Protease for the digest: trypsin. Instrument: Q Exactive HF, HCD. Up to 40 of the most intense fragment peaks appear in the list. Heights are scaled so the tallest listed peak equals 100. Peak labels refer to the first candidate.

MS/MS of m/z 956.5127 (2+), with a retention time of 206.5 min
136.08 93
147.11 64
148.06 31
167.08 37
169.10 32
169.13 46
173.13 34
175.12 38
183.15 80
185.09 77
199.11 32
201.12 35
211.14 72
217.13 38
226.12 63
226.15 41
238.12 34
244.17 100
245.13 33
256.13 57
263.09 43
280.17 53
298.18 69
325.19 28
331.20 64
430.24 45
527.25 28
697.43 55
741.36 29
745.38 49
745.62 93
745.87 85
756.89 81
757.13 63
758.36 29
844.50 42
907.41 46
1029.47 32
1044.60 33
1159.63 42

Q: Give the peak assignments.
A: y2 = 244.17, a2 = 183.15, b2 = 211.14, b3 = 298.18, y1 = 147.11, y3 = 331.20, y7 = 697.43, b3-H2O = 280.17, y8 = 844.50, y11 = 1159.63, y2-H2O = 226.15, y10 = 1044.60, int. PSIND = 527.25

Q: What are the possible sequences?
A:
1. LPSINDLDSIFGPVLSPK (90%)

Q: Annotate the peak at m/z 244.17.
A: The signal at m/z 244.17 corresponds to y2, namely the last 2 residues (PK), charge 1+.

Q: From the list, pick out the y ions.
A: y1, y2, y3, y7, y8, y10 and y11.

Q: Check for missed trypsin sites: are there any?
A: Count: 0.

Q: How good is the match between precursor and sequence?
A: Referenced to the computed m/z of 956.5249, the error is -12.8 ppm.